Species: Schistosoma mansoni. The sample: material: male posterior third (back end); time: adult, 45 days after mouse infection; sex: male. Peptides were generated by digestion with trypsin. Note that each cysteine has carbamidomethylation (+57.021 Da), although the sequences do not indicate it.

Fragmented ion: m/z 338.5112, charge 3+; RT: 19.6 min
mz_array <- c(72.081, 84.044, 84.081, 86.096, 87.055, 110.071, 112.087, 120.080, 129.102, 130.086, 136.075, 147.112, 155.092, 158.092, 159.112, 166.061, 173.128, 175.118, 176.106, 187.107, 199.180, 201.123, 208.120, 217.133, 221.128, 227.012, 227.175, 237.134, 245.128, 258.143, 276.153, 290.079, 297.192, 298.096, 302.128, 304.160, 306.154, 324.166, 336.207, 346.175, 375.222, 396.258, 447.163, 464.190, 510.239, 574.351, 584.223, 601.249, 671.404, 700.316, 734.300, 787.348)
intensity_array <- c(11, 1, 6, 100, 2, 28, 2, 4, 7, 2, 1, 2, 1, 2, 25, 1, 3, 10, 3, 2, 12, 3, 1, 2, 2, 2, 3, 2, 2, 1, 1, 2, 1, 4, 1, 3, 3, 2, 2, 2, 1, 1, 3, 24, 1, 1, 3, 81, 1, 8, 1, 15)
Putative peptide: LISVHCER (prob. 0.99)
Mods: only the fixed ones
Error: -0.6 ppm
Bond coverage: 6 of 7
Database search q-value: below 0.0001
Neutral mass: 1012.512 Da
Explained peaks: 86.096 imm L/I, 601.249 y4+, 110.071 imm H, 159.112 int SV-CO, 464.190 y3+, 787.348 y6+, 199.180 a2+, 72.081 imm V, 175.118 y1+, 700.316 y5+, 298.096 int HC, 304.160 y2+, 227.175 b2+, 201.123 int IS, 173.128 int IS-CO, 584.223 y4-NH3+, 306.154 int SVH-H2O, 447.163 y3-NH3+, 324.166 int SVH, 112.087 imm R-NH3, 187.107 int SV, 237.134 int VH, 158.092 y1-NH3+, 290.079 int CE, 84.044 imm E-H2O